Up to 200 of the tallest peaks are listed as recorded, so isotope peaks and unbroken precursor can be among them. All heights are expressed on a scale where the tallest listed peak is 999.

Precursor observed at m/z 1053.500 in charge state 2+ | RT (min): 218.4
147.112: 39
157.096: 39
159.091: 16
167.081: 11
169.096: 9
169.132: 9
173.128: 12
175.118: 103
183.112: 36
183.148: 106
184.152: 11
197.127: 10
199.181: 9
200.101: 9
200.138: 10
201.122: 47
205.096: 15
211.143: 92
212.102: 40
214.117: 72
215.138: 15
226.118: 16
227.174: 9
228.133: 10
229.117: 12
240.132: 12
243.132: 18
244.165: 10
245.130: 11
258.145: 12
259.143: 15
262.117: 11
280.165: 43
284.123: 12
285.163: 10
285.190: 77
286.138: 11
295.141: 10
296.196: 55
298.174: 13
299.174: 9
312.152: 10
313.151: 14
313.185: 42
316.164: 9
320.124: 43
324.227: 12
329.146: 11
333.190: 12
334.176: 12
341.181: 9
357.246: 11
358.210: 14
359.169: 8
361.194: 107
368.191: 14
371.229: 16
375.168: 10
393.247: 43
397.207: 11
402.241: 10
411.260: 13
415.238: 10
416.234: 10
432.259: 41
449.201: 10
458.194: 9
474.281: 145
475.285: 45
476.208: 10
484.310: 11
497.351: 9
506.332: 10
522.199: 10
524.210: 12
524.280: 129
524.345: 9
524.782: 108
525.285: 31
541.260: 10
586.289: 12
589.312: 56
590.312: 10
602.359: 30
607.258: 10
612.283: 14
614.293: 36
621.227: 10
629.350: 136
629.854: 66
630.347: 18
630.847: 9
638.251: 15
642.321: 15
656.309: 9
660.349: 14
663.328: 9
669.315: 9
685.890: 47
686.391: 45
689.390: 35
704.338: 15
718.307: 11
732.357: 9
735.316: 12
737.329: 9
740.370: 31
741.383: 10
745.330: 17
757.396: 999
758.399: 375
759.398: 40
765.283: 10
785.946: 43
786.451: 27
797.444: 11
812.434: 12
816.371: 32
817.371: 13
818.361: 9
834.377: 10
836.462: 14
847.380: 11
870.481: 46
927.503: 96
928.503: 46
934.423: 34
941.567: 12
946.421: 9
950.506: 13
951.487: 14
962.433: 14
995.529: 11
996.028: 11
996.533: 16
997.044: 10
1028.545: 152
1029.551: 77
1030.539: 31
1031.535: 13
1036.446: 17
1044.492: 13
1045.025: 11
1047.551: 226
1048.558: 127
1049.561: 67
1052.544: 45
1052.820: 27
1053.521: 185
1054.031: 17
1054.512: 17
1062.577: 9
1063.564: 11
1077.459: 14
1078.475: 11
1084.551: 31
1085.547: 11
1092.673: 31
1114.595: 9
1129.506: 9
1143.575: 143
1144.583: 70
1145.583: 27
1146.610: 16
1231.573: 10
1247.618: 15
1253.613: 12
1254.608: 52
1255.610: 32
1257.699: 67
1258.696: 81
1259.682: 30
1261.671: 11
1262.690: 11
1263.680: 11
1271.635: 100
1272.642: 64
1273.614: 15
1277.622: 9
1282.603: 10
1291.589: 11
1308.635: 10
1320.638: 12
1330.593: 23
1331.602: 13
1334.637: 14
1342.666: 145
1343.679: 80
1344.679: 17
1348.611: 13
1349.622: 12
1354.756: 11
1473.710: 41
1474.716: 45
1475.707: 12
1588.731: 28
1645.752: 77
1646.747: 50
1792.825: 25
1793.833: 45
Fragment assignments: y1 +R at 175.118 | y2 +W at 361.194 | y3 +I at 474.281 | y4 +D at 589.312 | y5 +A at 660.349 | y6 +P at 757.396 | y7 +I at 870.481 | y8 +G at 927.503 | y9 +T at 1028.545 | y10 +D at 1143.575 | y11 +Q at 1271.635 | y12 +A at 1342.666 | y13 +M at 1473.710 | y14 +D at 1588.731 | y15 +G at 1645.752 | y16 +F at 1792.825 | b2 +GV at 157.096 | b3 +G at 214.117 | b4 +V at 313.185 | b9 at 834.377 | b10 +Q at 962.433 | b11 +D at 1077.459 | b14 +TGI at 1348.611 | y6-NH3 at 740.370 | y11-H2O at 1253.613 | y11-NH3 at 1254.608 | y12-NH3++ at 663.328 | b7-H2O at 614.293 | b8-H2O at 745.330 | b9-H2O at 816.371 | b14-H2O at 1330.593 | a4 at 285.190 | p-NH3++ at 1044.492 | internal-PA at 169.096 | internal-IP-CO at 183.148 | internal-AQ at 200.101 | internal-DI-CO at 201.122 | internal-FG at 205.096 | internal-IP at 211.143 | internal-DI at 229.117 | internal-PAD at 284.123 | internal-FGD at 320.124 | internal-IPAD at 397.207 | imm W at 159.091 | internal-IP-CO isotope at 184.152 | y3 isotope at 475.285 | y4 isotope at 590.312 | y6 isotope at 758.399 | y6 2nd isotope at 759.398 | b9-H2O isotope at 817.371 | y8 isotope at 928.503 | y9 isotope at 1029.551 | y10 isotope at 1144.583 | y10 2nd isotope at 1145.583 | y11-NH3 isotope at 1255.610 | y11 isotope at 1272.642 | b14-H2O isotope at 1331.602 | y12 isotope at 1343.679 | y12 2nd isotope at 1344.679 | b14 isotope at 1349.622 | y13 isotope at 1474.716 | y13 2nd isotope at 1475.707 | y15 isotope at 1646.747 | y16 isotope at 1793.833
What it could be:
1. GVGVFGDMAQDTGIPADIWR with an M+1 precursor - very likely, 90%
Elemental formula: C93H141N25O29S; Explained intensity: 57%; Cleavages seen: 18 of 19; Protein match: Methionine--tRNA ligase, cytoplasmic (MARS1, P56192); Residues: 599-618; Observed mass: 2104.985 Da (M+1 peak); Order taken from the database: G1-V2

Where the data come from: Source species: Homo sapiens. The sample: material: glioblastoma cell line cells. Precursor fragmentation: HCD.